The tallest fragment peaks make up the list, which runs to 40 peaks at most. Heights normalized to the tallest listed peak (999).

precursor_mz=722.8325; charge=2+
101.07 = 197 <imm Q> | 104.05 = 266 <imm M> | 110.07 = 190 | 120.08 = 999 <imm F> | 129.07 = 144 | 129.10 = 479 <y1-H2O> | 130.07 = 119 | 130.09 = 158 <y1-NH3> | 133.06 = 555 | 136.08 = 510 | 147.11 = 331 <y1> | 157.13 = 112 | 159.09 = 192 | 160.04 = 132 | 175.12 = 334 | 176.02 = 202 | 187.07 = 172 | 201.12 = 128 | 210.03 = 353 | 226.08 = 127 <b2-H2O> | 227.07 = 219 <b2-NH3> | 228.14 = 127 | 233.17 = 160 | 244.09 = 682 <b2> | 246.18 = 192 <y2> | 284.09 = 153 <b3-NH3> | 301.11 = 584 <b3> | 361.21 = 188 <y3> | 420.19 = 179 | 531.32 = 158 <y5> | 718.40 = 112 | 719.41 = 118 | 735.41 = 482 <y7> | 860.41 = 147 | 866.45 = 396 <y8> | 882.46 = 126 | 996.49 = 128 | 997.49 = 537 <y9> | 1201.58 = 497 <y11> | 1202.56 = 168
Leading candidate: DQGFMMGFGIDVK
Confidence: secure
Modifications: none
Formula: C64H97N15O19S2
Precursor error: -1.5 ppm
Matched intensity: 60%
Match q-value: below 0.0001
Measured neutral mass: 1443.650 Da

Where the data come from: Cleaved with trypsin. The instrument in this experiment was Q Exactive.